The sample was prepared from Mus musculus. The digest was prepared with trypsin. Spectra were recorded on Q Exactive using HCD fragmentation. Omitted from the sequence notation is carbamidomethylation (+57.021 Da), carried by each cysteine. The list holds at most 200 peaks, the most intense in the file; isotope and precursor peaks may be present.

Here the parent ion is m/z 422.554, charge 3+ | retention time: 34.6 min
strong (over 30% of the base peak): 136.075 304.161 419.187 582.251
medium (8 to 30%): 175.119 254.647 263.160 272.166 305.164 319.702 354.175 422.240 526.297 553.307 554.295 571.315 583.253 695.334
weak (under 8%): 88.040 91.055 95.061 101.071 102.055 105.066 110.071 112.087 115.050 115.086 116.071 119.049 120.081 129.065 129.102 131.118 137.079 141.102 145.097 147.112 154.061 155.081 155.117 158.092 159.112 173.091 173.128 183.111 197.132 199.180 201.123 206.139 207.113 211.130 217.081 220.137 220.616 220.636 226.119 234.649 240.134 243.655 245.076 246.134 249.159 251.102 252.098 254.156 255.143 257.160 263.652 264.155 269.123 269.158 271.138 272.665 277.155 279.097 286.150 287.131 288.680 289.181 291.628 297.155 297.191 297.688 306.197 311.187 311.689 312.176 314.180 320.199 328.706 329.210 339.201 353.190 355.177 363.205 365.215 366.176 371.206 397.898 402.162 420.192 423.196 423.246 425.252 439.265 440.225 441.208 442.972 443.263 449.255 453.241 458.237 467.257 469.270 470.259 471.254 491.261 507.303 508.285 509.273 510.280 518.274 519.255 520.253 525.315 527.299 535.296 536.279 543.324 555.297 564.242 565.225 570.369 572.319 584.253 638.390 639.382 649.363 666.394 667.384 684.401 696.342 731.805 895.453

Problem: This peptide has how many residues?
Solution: Length: 9 residues.

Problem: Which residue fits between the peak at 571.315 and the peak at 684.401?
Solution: Taking the difference yields 113.086, in agreement with leucine or isoleucine (L/I), residue mass 113.084.

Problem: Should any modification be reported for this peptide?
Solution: Yes. On the peptide: a diglycine remnant of ubiquitin on K2.

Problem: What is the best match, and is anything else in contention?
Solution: QK[+114.0429]SILYDER, 99%

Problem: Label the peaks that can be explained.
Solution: y1 175.119; y2 304.161; y3 419.187; y4 582.251; y4²⁺ 291.628; y5 695.334; y7 895.453; b2 371.206; b3 458.237; b4 571.315; b5 684.401; y1-NH3 158.092; y2-H2O 286.150; y2-NH3 287.131; y3-NH3 402.162; y4-H2O 564.242; y4-NH3 565.225; b2-H2O 353.190; b2-NH3 354.175; b3-H2O 440.225; b3-NH3 441.208; b3-H2O²⁺ 220.616; b4-H2O 553.307; b4-NH3 554.295; b4-H2O²⁺ 277.155; b5-H2O 666.394; b5-NH3 667.384; a1 101.071; a4 543.324; internal-SI-CO 173.128; internal-SI-H2O 183.111; internal-SI 201.123; internal-DE-CO 217.081; internal-DE 245.076; internal-YD-CO 251.102; internal-YD 279.097; internal-K[+114.0429]SI-H2O 425.252; internal-K[+114.0429]SI 443.263; D immonium 88.040; E immonium 102.055; R-NH3 immonium 112.087; Y immonium 136.075; Y immonium isotope 137.079; y2 isotope 305.164; b2-NH3 isotope 355.177; y3 isotope 420.192; b4-NH3 isotope 555.297; b4 isotope 572.319; y4 isotope 583.253; y4 2nd isotope 584.253; y5 isotope 696.342

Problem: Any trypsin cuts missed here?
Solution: Count: 0.

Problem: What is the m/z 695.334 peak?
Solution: mz=695.334; ion=y5; description=the last 5 residues (LYDER), charge 1+